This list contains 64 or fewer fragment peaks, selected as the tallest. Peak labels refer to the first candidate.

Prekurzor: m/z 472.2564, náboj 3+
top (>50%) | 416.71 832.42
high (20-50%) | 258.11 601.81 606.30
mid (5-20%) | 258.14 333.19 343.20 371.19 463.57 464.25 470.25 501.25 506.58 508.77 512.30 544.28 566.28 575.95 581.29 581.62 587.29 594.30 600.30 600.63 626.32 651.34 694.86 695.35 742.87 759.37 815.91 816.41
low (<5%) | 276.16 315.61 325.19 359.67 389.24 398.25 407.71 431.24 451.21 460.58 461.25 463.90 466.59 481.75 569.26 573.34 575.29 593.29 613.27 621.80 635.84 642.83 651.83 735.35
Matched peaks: 333.19 -> y(3) +GTR, 470.25 -> y(4) +H, 735.35 -> y(6) +QH, 832.42 -> y(7) +P, 416.71 -> y(7) 2+, 508.77 -> y(9) 2+ +AI, 566.28 -> y(10) 2+ +D, 601.81 -> y(11) 2+ +A, 651.34 -> y(12) 2+ +V, 359.67 -> y(6)-NH3 2+, 407.71 -> y(7)-H2O 2+, 593.29 -> y(11)-NH3 2+, 642.83 -> y(12)-NH3 2+, 464.25 -> b(9)-H2O 2+, 466.59 -> precursor-NH3 3+, 258.11 -> int(ADA), 371.19 -> int(ADAI)
Interpretation: LVADAIPQHHGTR
Assignment confidence: 99%
Elemental formula: C61H99N21O18
Calculated mass: 1413.7477 Da
Precursor mass error: -0.2 ppm
Cleavages seen: 8 of 12
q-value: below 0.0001
From protein: HDIG domain protein (MXAN_4737, Q1D374)
Location: 679-691
Taxon: Myxococcus xanthus
Residues the ladder does not order: A5-I6, Q8-H9, G11-R13

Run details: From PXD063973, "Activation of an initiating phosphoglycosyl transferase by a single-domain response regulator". Taxon: Myxococcus xanthus DK 1622. Sample conditions: strain: DK1622 background; material: cells. Protein digestion was performed with trypsin. Instrument: Orbitrap Exploris 480 (fragmentation by HCD).